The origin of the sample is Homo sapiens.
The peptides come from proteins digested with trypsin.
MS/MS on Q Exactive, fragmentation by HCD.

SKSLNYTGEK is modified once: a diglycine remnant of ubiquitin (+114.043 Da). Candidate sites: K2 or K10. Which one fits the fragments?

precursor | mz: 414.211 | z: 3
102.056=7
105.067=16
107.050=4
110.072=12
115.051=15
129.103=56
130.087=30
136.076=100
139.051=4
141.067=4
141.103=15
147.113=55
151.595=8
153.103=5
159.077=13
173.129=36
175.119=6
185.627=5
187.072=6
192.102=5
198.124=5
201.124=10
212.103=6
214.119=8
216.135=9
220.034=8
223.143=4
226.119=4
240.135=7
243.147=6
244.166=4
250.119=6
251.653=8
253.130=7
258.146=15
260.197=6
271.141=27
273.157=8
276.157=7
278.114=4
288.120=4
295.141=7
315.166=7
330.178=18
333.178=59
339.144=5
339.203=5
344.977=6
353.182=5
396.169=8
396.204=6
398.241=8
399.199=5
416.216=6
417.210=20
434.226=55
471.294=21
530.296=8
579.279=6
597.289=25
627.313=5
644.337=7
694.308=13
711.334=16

Localization to K2 is in line with y1 at 147.113, y3 at 333.178 and y4 at 434.226; localization to K10 is not. With the modification at K2, the peptide reads SK[GG]SLNYTGEK.

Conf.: 0.98
Identified fragments: 102.06 [imm. E], 129.10 [y1-H2O], 130.09 [y1-NH3], 136.08 [imm. Y], 141.07 [int(TG-H2O)], 147.11 [y1], 159.08 [int(TG)], 173.13 [int(SL-CO)], 187.07 [int(GE)], 201.12 [int(SL)], 250.12 [int(NY-CO)], 258.15 [y2-H2O], 276.16 [y2], 278.11 [int(NY)], 288.12 [int(TGE)], 315.17 [y3-H2O], 330.18 [b2], 333.18 [y3], 399.20 [b3-H2O], 416.22 [y4-H2O], 417.21 [b3], 434.23 [y4], 530.30 [b4], 579.28 [y5-H2O], 597.29 [y5], 627.31 [b5-NH3], 644.34 [b5], 694.31 [y6-NH3], 711.33 [y6]